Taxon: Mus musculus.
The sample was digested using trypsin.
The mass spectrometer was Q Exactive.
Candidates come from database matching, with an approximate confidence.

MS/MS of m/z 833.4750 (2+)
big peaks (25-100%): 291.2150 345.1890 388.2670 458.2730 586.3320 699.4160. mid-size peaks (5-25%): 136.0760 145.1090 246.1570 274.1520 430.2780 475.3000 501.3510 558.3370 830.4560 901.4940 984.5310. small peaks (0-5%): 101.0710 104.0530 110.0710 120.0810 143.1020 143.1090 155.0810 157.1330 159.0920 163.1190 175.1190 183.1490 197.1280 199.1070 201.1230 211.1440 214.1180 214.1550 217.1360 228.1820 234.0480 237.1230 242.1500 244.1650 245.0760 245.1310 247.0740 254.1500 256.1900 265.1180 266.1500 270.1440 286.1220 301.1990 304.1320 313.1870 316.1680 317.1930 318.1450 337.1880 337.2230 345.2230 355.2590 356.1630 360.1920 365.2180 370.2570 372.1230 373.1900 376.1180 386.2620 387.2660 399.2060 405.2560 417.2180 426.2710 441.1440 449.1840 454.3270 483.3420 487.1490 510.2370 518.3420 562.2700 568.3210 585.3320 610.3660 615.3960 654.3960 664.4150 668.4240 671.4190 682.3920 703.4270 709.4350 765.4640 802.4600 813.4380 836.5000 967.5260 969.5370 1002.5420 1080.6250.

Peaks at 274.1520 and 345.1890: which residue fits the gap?
Difference 71.0370, in line with alanine (A) (residue mass 71.0371).

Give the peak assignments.
101.0710 -> imm(Q); 104.0530 -> imm(M); 136.0760 -> imm(Y); 145.1090 -> tag ion; 183.1490 -> internal-LP-CO; 211.1440 -> internal-LP; 214.1550 -> internal-LQ-CO; 217.1360 -> internal-LM-CO; 237.1230 -> internal-TY-CO; 242.1500 -> internal-LQ; 245.1310 -> internal-LM; 246.1570 -> a1; 265.1180 -> internal-TY; 274.1520 -> b1; 286.1220 -> internal-MAT-H2O; 291.2150 -> y1; 304.1320 -> internal-MAT; 313.1870 -> internal-ALQ; 316.1680 -> internal-LMA; 317.1930 -> a2; 345.1890 -> b2; 370.2570 -> y2-H2O; 373.1900 -> internal-QLM; 388.2670 -> y2; 417.2180 -> internal-LMAT; 426.2710 -> internal-ALQL; 430.2780 -> a3; 458.2730 -> b3; 483.3420 -> y3-H2O; 501.3510 -> y3; 558.3370 -> a4; 568.3210 -> b4-H2O; 586.3320 -> b4; 664.4150 -> y4; 671.4190 -> a5; 682.3920 -> b5-NH3; 699.4160 -> b5; 765.4640 -> y5; 802.4600 -> a6; 830.4560 -> b6; 836.5000 -> y6; 901.4940 -> b7; 984.5310 -> b8-H2O; 1002.5420 -> b8; 1080.6250 -> y8

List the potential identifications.
[iTRAQ4plex]-EALQLMATYLPK[iTRAQ4plex]
Chance of being right: 99%

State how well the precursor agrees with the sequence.
Theory gives m/z 833.4780; the error is then -3.6 ppm.